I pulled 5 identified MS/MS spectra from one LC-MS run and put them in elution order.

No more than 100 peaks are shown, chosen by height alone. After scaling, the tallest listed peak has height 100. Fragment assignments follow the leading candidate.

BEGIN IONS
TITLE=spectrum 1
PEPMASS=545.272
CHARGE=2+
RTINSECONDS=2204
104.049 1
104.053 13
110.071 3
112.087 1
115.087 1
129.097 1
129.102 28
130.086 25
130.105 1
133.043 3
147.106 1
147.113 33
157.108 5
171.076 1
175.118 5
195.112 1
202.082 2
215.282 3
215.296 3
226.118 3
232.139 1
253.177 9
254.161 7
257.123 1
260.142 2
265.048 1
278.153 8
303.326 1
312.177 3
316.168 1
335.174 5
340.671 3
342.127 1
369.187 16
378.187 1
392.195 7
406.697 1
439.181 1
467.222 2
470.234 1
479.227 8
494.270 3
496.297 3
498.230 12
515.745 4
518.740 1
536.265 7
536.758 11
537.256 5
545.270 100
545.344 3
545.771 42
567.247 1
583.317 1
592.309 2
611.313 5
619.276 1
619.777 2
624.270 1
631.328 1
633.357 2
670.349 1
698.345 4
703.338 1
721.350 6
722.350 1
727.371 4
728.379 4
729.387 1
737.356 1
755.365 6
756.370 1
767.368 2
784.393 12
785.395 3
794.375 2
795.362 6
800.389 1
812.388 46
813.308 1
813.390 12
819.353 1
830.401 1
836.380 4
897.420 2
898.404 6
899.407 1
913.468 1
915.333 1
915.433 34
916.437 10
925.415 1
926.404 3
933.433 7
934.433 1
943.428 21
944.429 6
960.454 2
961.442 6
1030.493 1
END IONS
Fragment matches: 147.113 y1, 278.153 y2, 335.174 y3, 392.195 y4, 479.227 y5, 592.309 y6, 721.350 y7, 836.380 y8, 933.433 y9, 467.222 y9²⁺, 254.161 b2, 369.187 b3, 498.230 b4, 611.313 b5, 698.345 b6, 755.365 b7, 378.187 b7²⁺, 812.388 b8, 406.697 b8²⁺, 943.428 b9, 129.102 y1-H2O, 130.086 y1-NH3, 260.142 y2-H2O, 703.338 y7-H2O, 819.353 y8-NH3, 340.671 b6-H2O²⁺, 737.356 b7-H2O, 794.375 b8-H2O, 795.362 b8-NH3, 925.415 b9-H2O, 926.404 b9-NH3, 470.234 a4, 583.317 a5, 670.349 a6, 727.371 a7, 784.393 a8, 915.433 a9, 536.265 precursor-H2O²⁺, 536.758 precursor-NH3²⁺, 545.270 precursor²⁺, 202.082 internal-SGG, 342.127 internal-PDE, 104.053 immonium M, 112.087 immonium R-NH3, 130.105 y1-H2O iso1, 537.256 precursor-NH3²⁺ iso1, 545.771 precursor²⁺ iso1, 722.350 y7 iso1, 756.370 b7 iso1, 785.395 a8 iso1, 813.390 b8 iso1, 916.437 a9 iso1, 934.433 y9 iso1, 944.429 b9 iso1
First choice: RPDEISGGMK, very high
Molecular formula: C44H76N14O16S | Intensity explained: 84% | Bond coverage: 9 of 9

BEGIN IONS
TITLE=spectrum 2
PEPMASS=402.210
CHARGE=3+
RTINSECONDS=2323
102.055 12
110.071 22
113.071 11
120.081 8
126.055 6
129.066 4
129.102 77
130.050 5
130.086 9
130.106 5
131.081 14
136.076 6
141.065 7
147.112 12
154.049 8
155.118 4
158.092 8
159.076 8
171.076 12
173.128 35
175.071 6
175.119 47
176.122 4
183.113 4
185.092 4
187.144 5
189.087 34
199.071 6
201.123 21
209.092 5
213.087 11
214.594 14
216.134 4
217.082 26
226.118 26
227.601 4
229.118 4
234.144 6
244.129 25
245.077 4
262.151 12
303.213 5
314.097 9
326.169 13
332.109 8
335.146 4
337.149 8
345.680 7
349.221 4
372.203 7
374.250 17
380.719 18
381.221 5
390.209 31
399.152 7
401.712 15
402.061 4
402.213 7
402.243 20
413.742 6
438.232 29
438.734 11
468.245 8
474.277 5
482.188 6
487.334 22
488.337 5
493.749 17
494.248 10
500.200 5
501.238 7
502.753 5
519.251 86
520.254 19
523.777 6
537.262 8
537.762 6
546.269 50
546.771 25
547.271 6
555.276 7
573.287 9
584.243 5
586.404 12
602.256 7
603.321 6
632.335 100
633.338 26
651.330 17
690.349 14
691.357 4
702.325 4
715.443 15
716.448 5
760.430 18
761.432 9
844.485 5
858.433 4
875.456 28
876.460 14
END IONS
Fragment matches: 175.119 y1, 262.151 y2, 390.209 y3, 519.251 y4, 632.335 y5, 760.430 y6, 380.719 y6²⁺, 875.456 y7, 438.232 y7²⁺, 502.753 y8²⁺, 546.269 y9²⁺, 201.123 b2, 573.287 b5, 158.092 y1-NH3, 372.203 y3-H2O, 501.238 y4-H2O, 858.433 y7-NH3, 493.749 y8-H2O²⁺, 537.262 y9-H2O²⁺, 183.113 b2-H2O, 555.276 b5-H2O, 173.128 a2, 402.213 precursor³⁺, 189.087 internal-SE-CO, 199.071 internal-SE-H2O, 216.134 internal-DK-CO, 217.082 internal-SE, 244.129 internal-DK, 245.077 internal-ED, 314.097 internal-SED-H2O, 332.109 internal-SED, 102.055 immonium E, 176.122 y1 iso1, 381.221 y6²⁺ iso1, 438.734 y7²⁺ iso1, 494.248 y8-H2O²⁺ iso1, 520.254 y4 iso1, 537.762 y9-H2O²⁺ iso1, 546.771 y9²⁺ iso1, 547.271 y9²⁺ iso2, 633.338 y5 iso1, 761.432 y6 iso1, 876.460 y7 iso1
First choice: LSEDKLEQSR, very high
Molecular formula: C49H85N15O20 | Intensity explained: 59% | Bond coverage: 9 of 9

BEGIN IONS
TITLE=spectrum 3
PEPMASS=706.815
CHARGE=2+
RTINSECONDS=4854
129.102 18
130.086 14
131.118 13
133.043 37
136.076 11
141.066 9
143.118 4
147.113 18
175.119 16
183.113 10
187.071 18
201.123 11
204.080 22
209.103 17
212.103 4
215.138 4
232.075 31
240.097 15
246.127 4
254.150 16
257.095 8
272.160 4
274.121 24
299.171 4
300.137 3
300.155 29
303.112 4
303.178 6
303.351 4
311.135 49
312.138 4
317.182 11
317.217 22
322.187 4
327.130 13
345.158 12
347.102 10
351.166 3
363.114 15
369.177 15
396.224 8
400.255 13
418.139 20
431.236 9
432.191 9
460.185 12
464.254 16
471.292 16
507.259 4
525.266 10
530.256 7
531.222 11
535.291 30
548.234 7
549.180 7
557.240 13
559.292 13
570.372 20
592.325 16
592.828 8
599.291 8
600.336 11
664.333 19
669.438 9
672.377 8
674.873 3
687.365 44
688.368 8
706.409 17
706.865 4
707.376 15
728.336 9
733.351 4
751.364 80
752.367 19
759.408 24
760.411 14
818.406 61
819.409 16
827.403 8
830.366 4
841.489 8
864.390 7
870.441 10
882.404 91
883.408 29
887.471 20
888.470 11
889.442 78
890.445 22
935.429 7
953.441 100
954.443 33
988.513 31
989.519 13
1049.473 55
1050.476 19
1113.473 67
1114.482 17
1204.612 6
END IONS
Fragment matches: 147.113 y1, 317.217 y3, 464.254 y4, 535.291 y5, 664.333 y6, 882.404 y8, 953.441 y9, 1113.473 y10, 557.240 y10²⁺, 187.071 b2, 300.155 b3, 460.185 b4, 531.222 b5, 129.102 y1-H2O, 130.086 y1-NH3, 400.255 y4-CH4SO, 471.292 y5-CH4SO, 600.336 y6-CH4SO, 818.406 y8-CH4SO, 864.390 y8-H2O, 889.442 y9-CH4SO, 935.429 y9-H2O, 1049.473 y10-CH4SO, 548.234 y10-H2O²⁺, 272.160 a3, 432.191 a4, 345.158 internal-IC[+57.0215]A, 133.043 immonium C(cam), 819.409 y8-CH4SO iso1, 883.408 y8 iso1, 890.445 y9-CH4SO iso1, 954.443 y9 iso1, 1050.476 y10-CH4SO iso1, 1114.482 y10 iso1
First choice: ADIC[+57.0215]AM[+15.9949]AEAM[+15.9949]GLK, very high
Molecular formula: C56H97N15O21S3 | Intensity explained: 52% | Bond coverage: 9 of 12

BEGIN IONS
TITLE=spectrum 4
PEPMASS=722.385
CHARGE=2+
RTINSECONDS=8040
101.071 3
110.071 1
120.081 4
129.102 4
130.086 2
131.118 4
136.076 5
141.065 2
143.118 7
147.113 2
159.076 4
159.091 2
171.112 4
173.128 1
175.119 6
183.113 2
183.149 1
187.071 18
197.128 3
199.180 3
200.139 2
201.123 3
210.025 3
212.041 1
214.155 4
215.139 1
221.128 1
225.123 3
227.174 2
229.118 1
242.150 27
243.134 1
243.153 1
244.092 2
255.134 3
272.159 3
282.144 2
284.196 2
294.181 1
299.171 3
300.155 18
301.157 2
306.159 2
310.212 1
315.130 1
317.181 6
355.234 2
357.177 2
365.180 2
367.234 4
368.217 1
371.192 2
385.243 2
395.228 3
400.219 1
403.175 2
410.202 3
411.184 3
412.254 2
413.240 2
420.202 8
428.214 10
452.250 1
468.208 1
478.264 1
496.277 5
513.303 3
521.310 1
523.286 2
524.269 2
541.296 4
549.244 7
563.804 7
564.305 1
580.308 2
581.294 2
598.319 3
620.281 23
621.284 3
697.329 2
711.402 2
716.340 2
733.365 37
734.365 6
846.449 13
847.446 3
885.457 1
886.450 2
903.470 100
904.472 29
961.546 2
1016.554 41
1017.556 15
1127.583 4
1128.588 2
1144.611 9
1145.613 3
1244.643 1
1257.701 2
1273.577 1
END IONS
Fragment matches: 175.119 y1, 306.159 y2, 420.202 y3, 549.244 y4, 620.281 y5, 733.365 y6, 846.449 y7, 903.470 y8, 1016.554 y9, 1144.611 y10, 1257.701 y11, 187.071 b2, 300.155 b3, 428.214 b4, 541.296 b5, 598.319 b6, 711.402 b7, 403.175 y3-NH3, 716.340 y6-NH3, 885.457 y8-H2O, 886.450 y8-NH3, 1127.583 y10-NH3, 563.804 y10-H2O²⁺, 282.144 b3-H2O, 410.202 b4-H2O, 411.184 b4-NH3, 523.286 b5-H2O, 524.269 b5-NH3, 580.308 b6-H2O, 581.294 b6-NH3, 159.076 a2, 272.159 a3, 400.219 a4, 513.303 a5, 143.118 internal-IG-CO, 171.112 internal-IG, 199.180 internal-IL-CO, 214.155 internal-LQ-CO, 215.139 internal-EL-CO, 225.123 internal-EL-H2O, 227.174 internal-IL, 242.150 internal-LQ, 243.134 internal-EL, 244.092 internal-EN, 284.196 internal-IGI, 299.171 internal-QIG, 315.130 internal-AEN, 355.234 internal-LQI, 371.192 internal-ELQ, 412.254 internal-LQIG, 101.071 immonium Q, 243.153 internal-LQ iso1, 301.157 b3 iso1, 564.305 y10-H2O²⁺ iso1, 621.284 y5 iso1, 734.365 y6 iso1, 847.446 y7 iso1, 904.472 y8 iso1, 1017.556 y9 iso1, 1128.588 y10-NH3 iso1, 1145.613 y10 iso1
First choice: GELQIGILAENMR, very high
Molecular formula: C61H106N18O20S | Intensity explained: 85% | Bond coverage: 11 of 12

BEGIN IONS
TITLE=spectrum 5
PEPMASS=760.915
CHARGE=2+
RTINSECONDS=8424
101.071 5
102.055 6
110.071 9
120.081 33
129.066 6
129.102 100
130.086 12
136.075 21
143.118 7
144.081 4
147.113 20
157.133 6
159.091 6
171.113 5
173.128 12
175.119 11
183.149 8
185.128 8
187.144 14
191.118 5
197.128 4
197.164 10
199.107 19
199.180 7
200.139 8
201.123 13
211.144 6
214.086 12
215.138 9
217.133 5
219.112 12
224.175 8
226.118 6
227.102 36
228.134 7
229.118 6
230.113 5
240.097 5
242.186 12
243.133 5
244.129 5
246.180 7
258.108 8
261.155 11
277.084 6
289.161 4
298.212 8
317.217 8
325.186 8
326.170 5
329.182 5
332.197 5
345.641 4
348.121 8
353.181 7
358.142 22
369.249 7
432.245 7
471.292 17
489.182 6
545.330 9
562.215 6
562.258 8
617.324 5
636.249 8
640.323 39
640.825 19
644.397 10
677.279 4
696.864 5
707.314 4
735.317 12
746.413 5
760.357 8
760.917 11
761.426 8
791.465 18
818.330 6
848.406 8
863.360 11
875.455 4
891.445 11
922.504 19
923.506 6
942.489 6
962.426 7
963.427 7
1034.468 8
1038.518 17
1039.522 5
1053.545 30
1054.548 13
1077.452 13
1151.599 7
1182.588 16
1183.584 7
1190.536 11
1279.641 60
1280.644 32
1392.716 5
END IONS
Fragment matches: 147.113 y1, 246.180 y2, 317.217 y3, 432.245 y4, 545.330 y5, 644.397 y6, 791.465 y7, 922.504 y8, 1053.545 y9, 1182.588 y10, 1279.641 y11, 640.323 y11²⁺, 1392.716 y12, 696.864 y12²⁺, 242.186 b2, 129.102 y1-H2O, 130.086 y1-NH3, 224.175 b2-H2O, 760.917 precursor²⁺, 358.142 internal-PEM, 489.182 internal-PEMM, 636.249 internal-PEMMF, 735.317 internal-PEMMFV, 102.055 immonium E, 120.081 immonium F, 640.825 y11²⁺ iso1, 923.506 y8 iso1, 1054.548 y9 iso1, 1183.584 y10 iso1, 1280.644 y11 iso1
First choice: KLPEMMFVIDAVK, very high
Molecular formula: C70H117N15O18S2 | Intensity explained: 49% | Bond coverage: 12 of 12

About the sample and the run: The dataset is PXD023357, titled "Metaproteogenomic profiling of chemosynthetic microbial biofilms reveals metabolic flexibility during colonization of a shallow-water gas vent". Conditions of this sample: organism: microbial mat metagenome (Epsilon- and Gammaproteobacteria); material: filamentous microbial biofilm; setting: shallow-water marine gas vent, about 3 m depth; extract: total protein, Laemmli buffer and urea, in-gel trypsin digest; method: label-free nanoLC-MS/MS, C18, Q Exactive HF, data-dependent acquisition. Proteins were proteolysed with trypsin.